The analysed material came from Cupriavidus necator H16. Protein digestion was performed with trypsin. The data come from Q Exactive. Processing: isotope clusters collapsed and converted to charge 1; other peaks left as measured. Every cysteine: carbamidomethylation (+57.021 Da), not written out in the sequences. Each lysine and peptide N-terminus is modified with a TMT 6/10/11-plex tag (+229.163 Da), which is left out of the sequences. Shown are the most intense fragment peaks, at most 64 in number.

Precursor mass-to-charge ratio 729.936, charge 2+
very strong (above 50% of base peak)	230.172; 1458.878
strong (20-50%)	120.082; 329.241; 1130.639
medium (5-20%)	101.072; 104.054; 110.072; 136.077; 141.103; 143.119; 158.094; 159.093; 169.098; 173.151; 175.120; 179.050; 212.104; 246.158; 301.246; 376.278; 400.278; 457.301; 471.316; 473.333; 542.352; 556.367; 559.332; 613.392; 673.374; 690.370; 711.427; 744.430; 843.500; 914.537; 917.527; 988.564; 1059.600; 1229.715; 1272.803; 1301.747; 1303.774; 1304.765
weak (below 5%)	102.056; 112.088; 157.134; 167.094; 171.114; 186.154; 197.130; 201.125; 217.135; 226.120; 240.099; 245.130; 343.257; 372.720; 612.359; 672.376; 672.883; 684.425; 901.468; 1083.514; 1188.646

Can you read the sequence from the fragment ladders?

A neutral mass of 1457.857 Da follows from the precursor at m/z 729.936 with charge 2+.

y series, C-terminal residue first, counted from water plus a proton (19.018):
y1 175.120: +156.102 = R
y? 917.527: +742.407 = a gap (residues unknown)
y? 988.564: +71.037 = A
y? 1059.600: +71.036 = A
y? 1130.639: +71.039 = A
Intact peptide (MH+) less the final y ion: 328.23 = V with the terminal +229.16

b series (read from the N-terminus; start 1.007, a proton):
b1 329.241: +328.234 = V with the terminal +229.16
b2 400.278: +71.037 = A
b3 471.316: +71.038 = A
b4 542.352: +71.036 = A
b5 613.392: +71.040 = A
b6 744.430: +131.038 = M
b7 843.500: +99.070 = V
b8 914.537: +71.037 = A

b 914.537 plus y 175.120 differs from the neutral mass plus two protons by 370.22 = a gap (residues unknown)

What the steps support is VAAAAMVA[370.22 Da]R; they leave the rest open.

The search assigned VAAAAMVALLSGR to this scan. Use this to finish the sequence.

370.22 = LLSG (calculated 370.222)
The whole peptide comes to 1457.859 Da, against 1457.857 measured.

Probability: 0.99
Peak identities: 104.05 [M immonium], 112.09 [R-NH3 immonium], 158.09 [y1-NH3], 175.12 [y1], 230.17 [tag ion], 301.25 [a1], 329.24 [b1], 400.28 [b2], 471.32 [b3], 542.35 [b4], 613.39 [b5], 744.43 [b6], 843.50 [b7], 914.54 [b8], 917.53 [y9], 988.56 [y10], 1059.60 [y11], 1130.64 [y12], 1458.88 [precursor]